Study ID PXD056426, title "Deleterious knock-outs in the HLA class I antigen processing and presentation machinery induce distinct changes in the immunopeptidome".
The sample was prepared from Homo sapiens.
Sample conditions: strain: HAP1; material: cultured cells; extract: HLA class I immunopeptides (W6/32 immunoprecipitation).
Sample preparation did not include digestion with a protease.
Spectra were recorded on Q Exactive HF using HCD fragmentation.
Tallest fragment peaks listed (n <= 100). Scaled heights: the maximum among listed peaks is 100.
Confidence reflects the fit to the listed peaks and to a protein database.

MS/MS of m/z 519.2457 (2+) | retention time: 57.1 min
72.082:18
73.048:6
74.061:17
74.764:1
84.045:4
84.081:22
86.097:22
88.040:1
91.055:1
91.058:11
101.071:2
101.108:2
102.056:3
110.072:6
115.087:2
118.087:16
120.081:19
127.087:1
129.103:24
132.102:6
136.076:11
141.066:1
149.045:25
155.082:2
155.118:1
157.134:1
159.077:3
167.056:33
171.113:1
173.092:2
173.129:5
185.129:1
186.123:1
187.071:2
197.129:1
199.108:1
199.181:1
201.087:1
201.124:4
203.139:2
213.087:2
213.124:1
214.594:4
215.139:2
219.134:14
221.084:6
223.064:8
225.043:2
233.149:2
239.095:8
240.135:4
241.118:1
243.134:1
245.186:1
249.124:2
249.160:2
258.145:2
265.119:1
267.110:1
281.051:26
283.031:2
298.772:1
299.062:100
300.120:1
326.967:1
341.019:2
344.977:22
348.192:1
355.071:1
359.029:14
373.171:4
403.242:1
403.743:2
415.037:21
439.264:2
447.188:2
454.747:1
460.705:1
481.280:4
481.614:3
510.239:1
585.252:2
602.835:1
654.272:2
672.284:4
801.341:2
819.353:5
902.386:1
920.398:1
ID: KEDPDSFTV - 99%
PTMs: none
Calculated monoisotopic mass: 1036.4713 Da
Mass error: +5.3 ppm
Protein: 1-phosphatidylinositol 4,5-bisphosphate phosphodiesterase eta-1 (PLCH1, Q4KWH8)
Observed mass: 1036.477 Da
Residues the ladder does not order: K1-E2, P4-D5
Fragment matches: [(72.082, "imm V"), (74.061, "imm T"), (84.045, "imm E-18"), (84.081, "imm K-17"), (88.040, "imm D"), (101.108, "a1"), (102.056, "imm E"), (118.087, "y1"), (120.081, "imm F"), (201.124, "y2-18"), (219.134, "y2"), (240.135, "b2-18"), (241.118, "b2-17"), (258.145, "b2"), (348.192, "y3-18"), (373.171, "b3"), (460.705, "b8(2+)"), (510.239, "parent-18(2+)"), (585.252, "b5"), (654.272, "b6-18"), (672.284, "b6"), (801.341, "b7-18"), (819.353, "b7"), (902.386, "b8-18"), (920.398, "b8")]